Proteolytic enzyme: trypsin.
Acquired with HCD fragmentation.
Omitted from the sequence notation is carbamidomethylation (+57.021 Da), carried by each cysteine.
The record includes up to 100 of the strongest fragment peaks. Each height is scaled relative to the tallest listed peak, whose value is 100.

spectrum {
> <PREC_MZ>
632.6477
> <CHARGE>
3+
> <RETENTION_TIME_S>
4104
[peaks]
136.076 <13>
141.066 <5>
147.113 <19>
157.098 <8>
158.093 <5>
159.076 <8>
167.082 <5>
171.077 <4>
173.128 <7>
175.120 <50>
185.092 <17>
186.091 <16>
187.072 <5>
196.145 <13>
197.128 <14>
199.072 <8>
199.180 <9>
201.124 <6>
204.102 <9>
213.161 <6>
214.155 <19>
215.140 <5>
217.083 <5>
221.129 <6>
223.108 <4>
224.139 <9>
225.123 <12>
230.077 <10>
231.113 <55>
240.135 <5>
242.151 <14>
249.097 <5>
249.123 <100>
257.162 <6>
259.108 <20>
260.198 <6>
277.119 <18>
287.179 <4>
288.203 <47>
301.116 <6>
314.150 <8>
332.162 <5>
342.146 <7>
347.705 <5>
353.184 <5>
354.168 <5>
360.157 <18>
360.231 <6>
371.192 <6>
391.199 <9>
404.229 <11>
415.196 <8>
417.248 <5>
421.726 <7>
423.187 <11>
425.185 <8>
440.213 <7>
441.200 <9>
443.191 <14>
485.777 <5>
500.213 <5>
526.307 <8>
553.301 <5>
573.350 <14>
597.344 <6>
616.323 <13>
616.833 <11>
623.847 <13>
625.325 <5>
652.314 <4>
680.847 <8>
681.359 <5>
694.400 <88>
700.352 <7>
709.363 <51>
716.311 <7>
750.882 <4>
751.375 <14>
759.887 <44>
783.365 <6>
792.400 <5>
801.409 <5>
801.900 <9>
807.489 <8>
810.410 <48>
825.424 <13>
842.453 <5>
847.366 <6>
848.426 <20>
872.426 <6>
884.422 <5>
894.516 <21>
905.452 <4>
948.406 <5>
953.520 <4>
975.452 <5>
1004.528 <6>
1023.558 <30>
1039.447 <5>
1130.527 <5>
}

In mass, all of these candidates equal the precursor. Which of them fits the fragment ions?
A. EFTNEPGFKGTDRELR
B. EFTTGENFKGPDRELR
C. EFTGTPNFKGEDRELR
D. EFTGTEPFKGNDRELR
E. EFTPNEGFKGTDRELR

Answer: B
The matched b and y ions number 8 for A, 14 for B, 9 for C, 10 for D and 8 for E.

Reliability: 0.99
Identified fragments:
- 141.066: TG-H2O internal
- 158.093: y1-NH3
- 159.076: TG internal
- 175.120: y1
- 187.072: GE internal
- 249.123: a2
- 259.108: b2-H2O
- 277.119: b2
- 287.179: y4++
- 288.203: y2
- 301.116: GEN internal
- 360.157: b3-H2O
- 417.248: y3
- 421.726: y7++
- 485.777: y8++
- 573.350: y4
- 616.323: y10++
- 680.847: y11++
- 700.352: y12-H2O++
- 709.363: y12++
- 750.882: y13-H2O++
- 751.375: y13-NH3++
- 759.887: y13++
- 801.409: y14-H2O++
- 801.900: y14-NH3++
- 810.410: y14++
- 825.424: y7-NH3
- 842.453: y7
- 953.520: y8-NH3